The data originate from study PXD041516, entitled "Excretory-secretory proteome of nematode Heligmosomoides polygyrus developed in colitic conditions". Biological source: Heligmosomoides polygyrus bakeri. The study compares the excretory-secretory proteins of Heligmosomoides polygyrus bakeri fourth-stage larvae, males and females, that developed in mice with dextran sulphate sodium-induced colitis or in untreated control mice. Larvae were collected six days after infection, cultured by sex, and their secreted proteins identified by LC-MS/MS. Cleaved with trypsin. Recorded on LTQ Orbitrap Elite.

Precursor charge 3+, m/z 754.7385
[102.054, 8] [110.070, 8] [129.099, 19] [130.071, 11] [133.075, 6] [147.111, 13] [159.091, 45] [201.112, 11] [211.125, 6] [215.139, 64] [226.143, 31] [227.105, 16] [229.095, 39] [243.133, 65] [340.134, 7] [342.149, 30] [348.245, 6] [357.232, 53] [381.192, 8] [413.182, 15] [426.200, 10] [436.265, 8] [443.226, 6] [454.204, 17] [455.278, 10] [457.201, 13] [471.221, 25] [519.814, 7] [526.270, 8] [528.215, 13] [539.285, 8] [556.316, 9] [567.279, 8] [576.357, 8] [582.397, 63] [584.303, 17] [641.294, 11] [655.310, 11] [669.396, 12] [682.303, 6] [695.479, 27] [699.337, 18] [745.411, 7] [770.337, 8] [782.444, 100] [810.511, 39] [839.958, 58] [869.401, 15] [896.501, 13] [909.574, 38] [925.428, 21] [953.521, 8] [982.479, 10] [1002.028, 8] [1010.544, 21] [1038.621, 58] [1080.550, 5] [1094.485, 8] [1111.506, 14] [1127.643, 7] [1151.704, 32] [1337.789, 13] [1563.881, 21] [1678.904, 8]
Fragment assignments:
mz,ion
147.111,y1
582.397,y5
695.479,y6
348.245,y6++
810.511,y7
909.574,y8
1038.621,y9
519.814,y9++
1151.704,y10
576.357,y10++
1337.789,y11
669.396,y11++
1563.881,y13
782.444,y13++
1678.904,y14
839.958,y14++
896.501,y15++
953.521,y16++
1010.544,y17++
243.133,b2
471.221,b4
584.303,b5
699.337,b6
925.428,b8
1111.506,b9
567.279,b5-NH3
682.303,b6-NH3
1094.485,b9-NH3
215.139,a2
443.226,a4
227.105,int PE
229.095,int NN
413.182,int PEW
457.201,int NNID
526.270,int PEWL
655.310,int PEWLE
102.054,imm E
159.091,imm W
Potential peptides: {"LENNIDPEWLEVDIPKPIK": "near certain"}
PTMs: none
Calculated monoisotopic mass: 2261.1943 Da
Measured neutral mass: 2261.194 Da
Order not shown by the fragments: L1-E2, P7-E8, P15-I18